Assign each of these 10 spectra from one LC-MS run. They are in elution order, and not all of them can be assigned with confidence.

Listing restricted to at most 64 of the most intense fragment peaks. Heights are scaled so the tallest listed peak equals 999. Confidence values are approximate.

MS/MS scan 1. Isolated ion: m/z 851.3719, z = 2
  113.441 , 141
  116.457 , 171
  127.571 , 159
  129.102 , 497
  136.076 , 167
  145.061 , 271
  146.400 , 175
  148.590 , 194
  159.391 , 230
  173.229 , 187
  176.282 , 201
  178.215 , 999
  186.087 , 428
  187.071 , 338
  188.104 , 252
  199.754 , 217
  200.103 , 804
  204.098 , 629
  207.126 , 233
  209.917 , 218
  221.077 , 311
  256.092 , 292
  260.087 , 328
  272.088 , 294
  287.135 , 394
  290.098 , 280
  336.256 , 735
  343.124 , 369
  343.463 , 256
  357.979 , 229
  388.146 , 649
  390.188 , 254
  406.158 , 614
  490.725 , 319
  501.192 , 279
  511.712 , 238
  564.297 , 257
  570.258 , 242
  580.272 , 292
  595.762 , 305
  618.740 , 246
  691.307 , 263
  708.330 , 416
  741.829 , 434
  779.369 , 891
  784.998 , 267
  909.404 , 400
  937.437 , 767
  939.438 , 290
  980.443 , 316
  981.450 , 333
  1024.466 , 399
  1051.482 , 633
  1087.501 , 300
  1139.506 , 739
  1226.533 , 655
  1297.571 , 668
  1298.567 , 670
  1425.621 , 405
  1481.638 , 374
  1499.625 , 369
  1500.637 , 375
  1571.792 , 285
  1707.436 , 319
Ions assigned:
mz,ion
221.077,y2 +SD
406.158,y4 +QG
580.272,b6
708.330,b7 +Q
779.369,b8 +A
937.437,b10 +AS
1024.466,b11 +S
260.087,y3-18
388.146,y4-18
691.307,b7-17
287.135,SQA internal
136.076,imm Y
Ranking: {"KGGSYSQAASSNSAQGSD": "high"}

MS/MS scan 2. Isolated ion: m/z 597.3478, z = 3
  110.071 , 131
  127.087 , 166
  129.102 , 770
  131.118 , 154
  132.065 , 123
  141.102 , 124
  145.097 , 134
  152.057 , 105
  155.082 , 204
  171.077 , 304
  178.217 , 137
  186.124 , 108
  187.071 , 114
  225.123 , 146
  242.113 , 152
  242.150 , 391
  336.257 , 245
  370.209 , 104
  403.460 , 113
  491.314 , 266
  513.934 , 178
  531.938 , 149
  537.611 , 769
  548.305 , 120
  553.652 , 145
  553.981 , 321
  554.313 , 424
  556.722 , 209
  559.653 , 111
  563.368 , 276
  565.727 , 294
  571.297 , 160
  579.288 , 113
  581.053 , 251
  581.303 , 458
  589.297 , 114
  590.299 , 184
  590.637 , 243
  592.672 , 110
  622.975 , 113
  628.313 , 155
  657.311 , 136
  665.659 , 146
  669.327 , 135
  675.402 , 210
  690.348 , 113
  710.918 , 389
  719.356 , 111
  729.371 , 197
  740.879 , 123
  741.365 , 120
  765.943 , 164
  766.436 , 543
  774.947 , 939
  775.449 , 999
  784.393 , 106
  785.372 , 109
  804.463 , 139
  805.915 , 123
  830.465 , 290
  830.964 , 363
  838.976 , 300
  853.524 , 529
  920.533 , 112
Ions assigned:
mz,ion
563.368,y4
920.533,y7 +NKD
675.402,y11^2
710.918,y12^2 +A
774.947,y13^2 +Q
838.976,y14^2 +Q
559.653,y14^3
242.150,b2 +IQ
370.209,b3 +Q
765.943,y13-18^2
766.436,y13-17^2
830.465,y14-17^2
225.123,b2-17
804.463,b14-17^2
775.449,y13^2 isotope
830.964,y14-17^2 isotope
Ranking: {"IQQATTVKNKDIRKF": "high"}

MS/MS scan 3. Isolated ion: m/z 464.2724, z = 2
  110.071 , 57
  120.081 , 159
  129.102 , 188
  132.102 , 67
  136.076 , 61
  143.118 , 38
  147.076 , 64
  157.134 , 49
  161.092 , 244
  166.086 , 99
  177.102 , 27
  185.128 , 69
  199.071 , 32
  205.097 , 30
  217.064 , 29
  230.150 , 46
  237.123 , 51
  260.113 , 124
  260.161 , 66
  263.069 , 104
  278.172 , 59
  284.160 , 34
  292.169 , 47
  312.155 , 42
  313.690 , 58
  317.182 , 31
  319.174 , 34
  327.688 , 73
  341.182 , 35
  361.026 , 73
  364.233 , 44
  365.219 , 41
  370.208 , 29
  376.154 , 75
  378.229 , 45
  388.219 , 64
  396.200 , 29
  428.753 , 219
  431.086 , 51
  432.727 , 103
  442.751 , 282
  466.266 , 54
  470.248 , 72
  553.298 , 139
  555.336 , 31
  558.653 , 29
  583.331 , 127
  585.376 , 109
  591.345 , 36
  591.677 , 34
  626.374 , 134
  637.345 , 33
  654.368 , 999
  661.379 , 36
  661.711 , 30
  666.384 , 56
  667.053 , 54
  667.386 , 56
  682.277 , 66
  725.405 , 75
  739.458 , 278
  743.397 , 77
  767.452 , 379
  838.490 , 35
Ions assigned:
mz,ion
161.092,y2 +AA
470.248,b4
583.331,b5 +L
292.169,b5^2
654.368,b6 +A
327.688,b6^2
767.452,b7 +I
838.490,b8 +A
637.345,b6-17
319.174,b6-17^2
555.336,a5
626.374,a6
739.458,a7
370.208,NALA internal
Ranking: {"QRNALAIAA": "moderate"}

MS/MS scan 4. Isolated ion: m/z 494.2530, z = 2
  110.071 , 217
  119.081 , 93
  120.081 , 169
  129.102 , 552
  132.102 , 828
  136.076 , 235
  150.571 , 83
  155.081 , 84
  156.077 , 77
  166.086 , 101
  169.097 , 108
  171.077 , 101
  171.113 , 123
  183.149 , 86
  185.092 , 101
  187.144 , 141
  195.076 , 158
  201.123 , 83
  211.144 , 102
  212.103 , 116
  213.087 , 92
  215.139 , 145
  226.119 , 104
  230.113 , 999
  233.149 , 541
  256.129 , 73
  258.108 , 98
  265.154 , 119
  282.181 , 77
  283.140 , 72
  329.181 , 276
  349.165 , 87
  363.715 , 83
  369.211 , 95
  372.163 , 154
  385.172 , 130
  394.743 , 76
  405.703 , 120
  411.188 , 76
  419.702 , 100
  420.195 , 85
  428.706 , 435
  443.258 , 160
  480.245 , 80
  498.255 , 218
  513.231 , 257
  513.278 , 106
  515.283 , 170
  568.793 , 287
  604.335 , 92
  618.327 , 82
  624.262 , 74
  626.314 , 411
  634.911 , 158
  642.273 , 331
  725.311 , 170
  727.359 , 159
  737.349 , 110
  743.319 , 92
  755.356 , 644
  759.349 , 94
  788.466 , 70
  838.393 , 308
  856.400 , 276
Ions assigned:
mz,ion
132.102,y1 +L
233.149,y2 +T
211.144,b2 +IP
282.181,b3 +A
369.211,b4 +S
498.255,b5 +E
626.314,b6 +Q
755.356,b7 +E
856.400,b8 +T
215.139,y2-18
759.349,y7-18
480.245,b5-18
737.349,b7-18
838.393,b8-18
183.149,a2
727.359,a7
256.129,PAS internal
385.172,PASE internal
513.231,PASEQ internal
642.273,PASEQE internal
Ranking: {"IPASEQETL": "very high"}

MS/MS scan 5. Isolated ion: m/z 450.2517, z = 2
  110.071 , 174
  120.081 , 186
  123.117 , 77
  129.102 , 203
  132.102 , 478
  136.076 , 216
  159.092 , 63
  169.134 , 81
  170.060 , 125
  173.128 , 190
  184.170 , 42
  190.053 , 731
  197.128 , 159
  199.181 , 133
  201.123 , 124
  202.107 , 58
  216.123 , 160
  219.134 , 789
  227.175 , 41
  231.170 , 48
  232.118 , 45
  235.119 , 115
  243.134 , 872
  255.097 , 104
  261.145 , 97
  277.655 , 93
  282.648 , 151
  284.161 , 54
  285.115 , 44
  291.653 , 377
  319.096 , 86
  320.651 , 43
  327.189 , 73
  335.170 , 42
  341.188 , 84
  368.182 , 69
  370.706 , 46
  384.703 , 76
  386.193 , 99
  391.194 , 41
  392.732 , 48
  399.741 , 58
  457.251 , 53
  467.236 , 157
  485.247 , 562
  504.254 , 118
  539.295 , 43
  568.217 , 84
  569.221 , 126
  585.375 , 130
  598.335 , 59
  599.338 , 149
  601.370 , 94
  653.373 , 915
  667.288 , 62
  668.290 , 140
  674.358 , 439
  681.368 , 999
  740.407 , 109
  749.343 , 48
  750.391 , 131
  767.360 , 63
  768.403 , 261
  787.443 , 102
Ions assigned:
mz,ion
132.102,y1 +L
219.134,y2 +S
599.338,y6
485.247,b5
291.653,b6^2 +P
681.368,b7 +V
341.188,b7^2
768.403,b8 +S
384.703,b8^2
201.123,y2-18
467.236,b5-18
282.648,b6-18^2
750.391,b8-18
457.251,a5
653.373,a7
740.407,a8
284.161,SPV internal
Ranking: {"SRGPSPVSL": "high"}

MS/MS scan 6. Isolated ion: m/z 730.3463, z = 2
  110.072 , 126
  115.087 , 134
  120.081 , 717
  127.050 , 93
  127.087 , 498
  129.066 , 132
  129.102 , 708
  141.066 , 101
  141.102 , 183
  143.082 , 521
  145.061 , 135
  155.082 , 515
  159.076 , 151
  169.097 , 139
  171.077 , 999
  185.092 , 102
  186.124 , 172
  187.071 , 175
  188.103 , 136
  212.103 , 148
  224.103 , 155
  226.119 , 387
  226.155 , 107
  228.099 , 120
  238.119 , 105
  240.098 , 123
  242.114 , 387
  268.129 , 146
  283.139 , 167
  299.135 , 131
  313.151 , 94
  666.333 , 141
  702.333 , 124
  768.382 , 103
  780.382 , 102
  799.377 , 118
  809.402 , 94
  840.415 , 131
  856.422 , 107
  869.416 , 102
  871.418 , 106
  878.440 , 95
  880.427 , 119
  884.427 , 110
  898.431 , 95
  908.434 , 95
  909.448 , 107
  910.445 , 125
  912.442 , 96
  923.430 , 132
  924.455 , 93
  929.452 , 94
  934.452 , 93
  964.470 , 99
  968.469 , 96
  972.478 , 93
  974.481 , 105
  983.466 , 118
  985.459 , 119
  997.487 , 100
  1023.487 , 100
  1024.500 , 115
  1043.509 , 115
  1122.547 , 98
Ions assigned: nothing assigned
Ranking: no reliable match

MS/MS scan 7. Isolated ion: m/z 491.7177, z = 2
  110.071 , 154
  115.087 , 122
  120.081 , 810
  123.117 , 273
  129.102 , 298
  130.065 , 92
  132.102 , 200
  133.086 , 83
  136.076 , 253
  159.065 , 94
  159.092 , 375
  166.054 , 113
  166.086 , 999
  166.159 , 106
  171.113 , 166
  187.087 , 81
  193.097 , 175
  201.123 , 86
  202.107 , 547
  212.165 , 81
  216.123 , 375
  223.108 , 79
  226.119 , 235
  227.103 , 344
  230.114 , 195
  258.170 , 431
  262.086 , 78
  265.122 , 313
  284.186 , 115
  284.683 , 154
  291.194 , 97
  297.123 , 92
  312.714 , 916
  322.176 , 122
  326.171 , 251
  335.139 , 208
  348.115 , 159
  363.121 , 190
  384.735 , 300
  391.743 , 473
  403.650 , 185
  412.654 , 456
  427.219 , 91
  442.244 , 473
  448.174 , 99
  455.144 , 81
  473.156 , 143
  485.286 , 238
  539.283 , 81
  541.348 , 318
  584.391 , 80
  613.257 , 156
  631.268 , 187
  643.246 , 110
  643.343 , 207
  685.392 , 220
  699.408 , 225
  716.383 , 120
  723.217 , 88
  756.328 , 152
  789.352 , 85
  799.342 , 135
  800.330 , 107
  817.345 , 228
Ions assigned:
mz,ion
166.086,y1 +F
631.268,b6
817.345,b7 +W
226.119,b2-18
227.103,b2-17
613.257,b6-18
799.342,b7-18
800.330,b7-17
789.352,a7
120.081,imm F
159.092,imm W
Ranking: {"KDNEGSWF": "low"}

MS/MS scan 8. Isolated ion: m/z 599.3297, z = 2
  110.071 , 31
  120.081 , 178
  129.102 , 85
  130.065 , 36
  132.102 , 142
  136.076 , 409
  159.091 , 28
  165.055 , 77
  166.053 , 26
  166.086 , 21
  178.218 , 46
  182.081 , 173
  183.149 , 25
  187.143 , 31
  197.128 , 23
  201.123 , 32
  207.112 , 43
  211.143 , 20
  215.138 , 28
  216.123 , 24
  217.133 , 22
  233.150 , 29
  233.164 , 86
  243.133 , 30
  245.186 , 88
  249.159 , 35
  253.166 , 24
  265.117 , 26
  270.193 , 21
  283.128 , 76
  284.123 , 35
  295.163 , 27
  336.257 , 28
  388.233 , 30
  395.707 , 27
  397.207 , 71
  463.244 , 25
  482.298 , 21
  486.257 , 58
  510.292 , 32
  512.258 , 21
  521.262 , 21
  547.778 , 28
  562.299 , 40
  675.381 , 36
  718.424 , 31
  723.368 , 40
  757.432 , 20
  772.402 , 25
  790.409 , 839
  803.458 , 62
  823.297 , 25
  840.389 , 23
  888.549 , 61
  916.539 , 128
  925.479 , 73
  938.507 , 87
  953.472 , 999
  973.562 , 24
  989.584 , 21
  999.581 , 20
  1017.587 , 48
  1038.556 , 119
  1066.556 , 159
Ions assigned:
mz,ion
132.102,y1 +L
245.186,y2 +I
270.193,b2 +IR
562.299,b4 +YE
675.381,b5 +L
790.409,b6 +D
395.707,b6^2
953.472,b7 +Y
1066.556,b8 +I
253.166,b2-17
772.402,b6-18
925.479,a7
1038.556,a8
215.138,EL-28 internal
243.133,EL internal
136.076,imm Y
Ranking: {"IRYELDYIL": "high"}

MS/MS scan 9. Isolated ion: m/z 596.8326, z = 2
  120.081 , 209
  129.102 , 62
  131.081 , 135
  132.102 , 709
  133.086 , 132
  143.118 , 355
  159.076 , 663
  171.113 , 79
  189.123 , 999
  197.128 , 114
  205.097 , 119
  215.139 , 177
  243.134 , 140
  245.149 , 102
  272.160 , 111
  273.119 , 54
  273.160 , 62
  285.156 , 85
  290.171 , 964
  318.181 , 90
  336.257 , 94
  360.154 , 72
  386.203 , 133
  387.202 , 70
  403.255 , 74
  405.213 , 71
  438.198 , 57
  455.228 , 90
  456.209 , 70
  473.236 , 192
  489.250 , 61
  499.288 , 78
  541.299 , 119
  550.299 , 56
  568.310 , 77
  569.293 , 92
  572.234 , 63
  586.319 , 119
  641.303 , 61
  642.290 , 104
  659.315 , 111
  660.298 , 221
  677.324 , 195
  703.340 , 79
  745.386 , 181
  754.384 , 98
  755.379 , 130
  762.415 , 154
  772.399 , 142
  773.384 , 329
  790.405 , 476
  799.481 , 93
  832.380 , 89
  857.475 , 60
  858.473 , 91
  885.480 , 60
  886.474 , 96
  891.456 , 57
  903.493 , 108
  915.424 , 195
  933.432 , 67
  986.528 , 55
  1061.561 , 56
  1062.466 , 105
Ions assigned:
mz,ion
132.102,y1 +L
189.123,y2 +G
290.171,y3 +T
403.255,y4 +I
205.097,b2 +FG
318.181,b3 +I
405.213,b4 +S
677.324,b7 +TGN
790.405,b8 +L
903.493,b9 +I
1061.561,b11 +TG
171.113,y2-18
272.160,y3-18
857.475,y9-18
387.202,b4-18
659.315,b7-18
660.298,b7-17
772.399,b8-18
773.384,b8-17
885.480,b9-18
886.474,b9-17
986.528,b10-18
762.415,a8
131.081,TG-28 internal
159.076,TG internal
197.128,IT-18 internal
215.139,IT internal
273.119,TGN internal
285.156,GNL internal
360.154,STGN internal
386.203,TGNL internal
120.081,imm F
Ranking: {"FGISTGNLITGL": "very high"}

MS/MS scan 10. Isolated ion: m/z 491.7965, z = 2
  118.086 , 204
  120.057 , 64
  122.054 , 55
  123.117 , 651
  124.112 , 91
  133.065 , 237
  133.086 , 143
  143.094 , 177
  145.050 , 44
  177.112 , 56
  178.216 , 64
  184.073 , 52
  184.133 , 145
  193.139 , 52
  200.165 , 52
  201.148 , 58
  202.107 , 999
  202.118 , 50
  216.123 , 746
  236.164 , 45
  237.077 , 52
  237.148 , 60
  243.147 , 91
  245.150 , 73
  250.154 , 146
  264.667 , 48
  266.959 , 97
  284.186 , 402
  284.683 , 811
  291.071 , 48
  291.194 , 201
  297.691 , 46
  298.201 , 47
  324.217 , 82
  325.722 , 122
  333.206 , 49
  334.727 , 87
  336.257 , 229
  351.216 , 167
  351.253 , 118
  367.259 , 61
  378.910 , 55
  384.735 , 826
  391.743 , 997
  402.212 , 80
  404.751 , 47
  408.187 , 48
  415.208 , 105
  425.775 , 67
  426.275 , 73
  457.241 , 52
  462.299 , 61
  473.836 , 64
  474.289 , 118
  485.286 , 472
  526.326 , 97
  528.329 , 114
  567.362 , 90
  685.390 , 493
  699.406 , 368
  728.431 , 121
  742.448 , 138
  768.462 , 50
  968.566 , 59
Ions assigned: nothing assigned
Ranking: unknown

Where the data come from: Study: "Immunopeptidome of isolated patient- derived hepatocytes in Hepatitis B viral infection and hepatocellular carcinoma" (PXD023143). The sample analysed here came from Homo sapiens. The sample: extract: HLA-I bound peptides (immunoprecipitation). Prep note: protease digestion skipped. Instrument and fragmentation method: Orbitrap Fusion Lumos, HCD.